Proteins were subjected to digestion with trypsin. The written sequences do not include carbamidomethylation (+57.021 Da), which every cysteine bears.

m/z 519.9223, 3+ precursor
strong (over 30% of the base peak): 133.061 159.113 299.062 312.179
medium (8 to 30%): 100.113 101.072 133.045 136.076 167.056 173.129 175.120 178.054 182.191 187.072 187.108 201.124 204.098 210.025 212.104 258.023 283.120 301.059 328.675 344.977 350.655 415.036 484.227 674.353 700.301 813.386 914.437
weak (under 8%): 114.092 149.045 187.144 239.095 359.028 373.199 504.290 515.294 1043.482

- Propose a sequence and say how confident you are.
  SVQTVETISEGDHR - 99%

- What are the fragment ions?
  y1 (175.120); y2 (312.179); y4 (484.227); y6 (700.301); y6++ (350.655); y7 (813.386); y8 (914.437); y9 (1043.482); b2 (187.108); a2 (159.113); imm Q (101.072)

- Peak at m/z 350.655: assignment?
  You are looking at y6++ at m/z 350.655, which corresponds to the last 6 residues (SEGDHR), charge 2+.

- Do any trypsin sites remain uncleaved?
  No, none.